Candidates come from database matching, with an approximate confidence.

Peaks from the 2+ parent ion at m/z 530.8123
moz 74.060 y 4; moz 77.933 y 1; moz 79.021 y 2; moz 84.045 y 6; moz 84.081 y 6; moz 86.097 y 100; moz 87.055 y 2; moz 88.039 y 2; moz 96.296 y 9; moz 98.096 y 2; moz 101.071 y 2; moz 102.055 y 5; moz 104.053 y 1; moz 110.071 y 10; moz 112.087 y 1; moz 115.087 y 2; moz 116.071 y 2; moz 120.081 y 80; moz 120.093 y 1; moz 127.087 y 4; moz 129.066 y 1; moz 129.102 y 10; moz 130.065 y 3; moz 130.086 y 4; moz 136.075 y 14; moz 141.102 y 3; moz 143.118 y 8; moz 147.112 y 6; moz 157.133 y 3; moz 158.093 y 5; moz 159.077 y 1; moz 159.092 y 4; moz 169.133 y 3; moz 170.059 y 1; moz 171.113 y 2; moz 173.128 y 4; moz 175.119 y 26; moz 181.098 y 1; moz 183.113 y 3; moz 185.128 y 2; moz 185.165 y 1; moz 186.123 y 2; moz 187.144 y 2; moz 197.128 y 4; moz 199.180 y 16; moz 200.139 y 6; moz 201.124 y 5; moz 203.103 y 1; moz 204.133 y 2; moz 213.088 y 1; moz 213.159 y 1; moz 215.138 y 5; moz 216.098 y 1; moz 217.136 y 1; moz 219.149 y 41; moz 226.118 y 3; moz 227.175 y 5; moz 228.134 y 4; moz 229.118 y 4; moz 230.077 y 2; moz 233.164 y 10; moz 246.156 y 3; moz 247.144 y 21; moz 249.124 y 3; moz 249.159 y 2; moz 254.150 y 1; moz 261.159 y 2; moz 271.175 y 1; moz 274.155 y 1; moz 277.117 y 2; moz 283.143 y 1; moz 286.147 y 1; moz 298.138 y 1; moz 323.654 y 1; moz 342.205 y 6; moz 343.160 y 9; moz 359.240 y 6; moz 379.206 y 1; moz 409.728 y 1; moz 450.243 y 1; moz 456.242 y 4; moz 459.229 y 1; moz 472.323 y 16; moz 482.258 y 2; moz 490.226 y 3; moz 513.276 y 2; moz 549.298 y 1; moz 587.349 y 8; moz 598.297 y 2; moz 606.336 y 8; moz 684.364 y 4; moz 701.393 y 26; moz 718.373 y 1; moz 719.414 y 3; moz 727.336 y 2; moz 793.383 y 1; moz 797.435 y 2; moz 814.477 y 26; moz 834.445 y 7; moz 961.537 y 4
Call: VFINDLLAR
Confidence: 0.99
Calculated monoisotopic mass: 1059.6077 Da
Precursor error: +2.2 ppm
Bonds covered: 8 of 8
Protein match: DNA primase (dnaG, P0ABS6)
Protein positions: 8-16
Protein's organism: Escherichia coli
Neutral mass: 1059.610 Da
Residues the ladder does not order: none
Peak annotations: {"imm. L/I": 86.097, "imm. N": 87.055, "imm. D": 88.039, "imm. R-NH3": 112.087, "imm. F": 120.081, "internal LA-CO": 157.133, "y(1)-NH3": 158.093, "y(1)": 175.119, "internal LA": 185.128, "internal LL-CO": 199.180, "internal IN-CO": 200.139, "internal DL-CO": 201.124, "a(2)": 219.149, "internal LL": 227.175, "internal IN": 228.134, "internal DL": 229.118, "internal ND": 230.077, "internal FI-CO": 233.164, "y(2)": 246.156, "b(2)": 247.144, "internal FI": 261.159, "internal DLL": 342.205, "internal IND": 343.160, "y(3)": 359.240, "internal INDL": 456.242, "y(4)": 472.323, "internal FIND": 490.226, "y(5)": 587.349, "b(6)-H2O": 684.364, "y(6)": 701.393, "y(7)": 814.477, "y(8)": 961.537}

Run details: The analysed material came from Escherichia coli. The protease here was trypsin. Mass spectrometer: Q Exactive. Fragmentation method: HCD.